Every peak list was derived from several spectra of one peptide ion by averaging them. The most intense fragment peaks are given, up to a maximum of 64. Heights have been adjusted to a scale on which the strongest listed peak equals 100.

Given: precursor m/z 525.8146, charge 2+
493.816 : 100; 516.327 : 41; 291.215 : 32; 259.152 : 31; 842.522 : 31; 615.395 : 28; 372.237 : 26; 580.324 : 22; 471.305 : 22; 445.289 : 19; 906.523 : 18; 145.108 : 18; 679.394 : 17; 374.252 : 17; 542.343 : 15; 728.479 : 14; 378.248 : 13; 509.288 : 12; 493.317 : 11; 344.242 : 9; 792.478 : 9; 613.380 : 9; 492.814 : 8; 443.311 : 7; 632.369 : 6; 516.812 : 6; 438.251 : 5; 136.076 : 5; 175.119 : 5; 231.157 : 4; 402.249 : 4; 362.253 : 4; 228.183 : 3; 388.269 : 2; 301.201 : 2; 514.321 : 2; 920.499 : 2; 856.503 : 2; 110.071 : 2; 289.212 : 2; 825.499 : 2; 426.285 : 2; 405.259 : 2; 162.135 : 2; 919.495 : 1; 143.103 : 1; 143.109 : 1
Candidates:
#1 (itraq4)-NIVAAM(ox)K(itraq4) (99%)
Theoretical neutral mass: 1049.6147 Da
Matched intensity: 78%
Bonds covered: 6 of 6
Order taken from the database: none
Annotation:
493.816 : 100 (parent-CH4SO++); 516.327 : 41 (y4-CH4SO); 291.215 : 32 (y1); 259.152 : 31 (b1); 842.522 : 31 (?); 615.395 : 28 (y5-CH4SO); 372.237 : 26 (b2); 580.324 : 22 (y4); 471.305 : 22 (b3); 445.289 : 19 (y3-CH4SO); 906.523 : 18 (?); 145.108 : 18 (tag ion); 679.394 : 17 (y5); 374.252 : 17 (y2-CH4SO); 542.343 : 15 (b4); 728.479 : 14 (y6-CH4SO); 378.248 : 13 (?); 509.288 : 12 (y3); 493.317 : 11 (?); 344.242 : 9 (a2); 792.478 : 9 (y6); 613.380 : 9 (b5); 492.814 : 8 (?); 443.311 : 7 (a3); 632.369 : 6 (?); 516.812 : 6 (parent-H2O++); 438.251 : 5 (y2); 136.076 : 5 (?); 175.119 : 5 (?); 231.157 : 4 (a1); 402.249 : 4 (?); 362.253 : 4 (?); 228.183 : 3 (?); 388.269 : 2 (?); 301.201 : 2 (?); 514.321 : 2 (?); 920.499 : 2 (?); 856.503 : 2 (?); 110.071 : 2 (?); 289.212 : 2 (?); 825.499 : 2 (?); 426.285 : 2 (?); 405.259 : 2 (?); 162.135 : 2 (?); 919.495 : 1 (?); 143.103 : 1 (?); 143.109 : 1 (?)

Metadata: Sample: Plasmodium falciparum. Method used for fragmentation: HCD.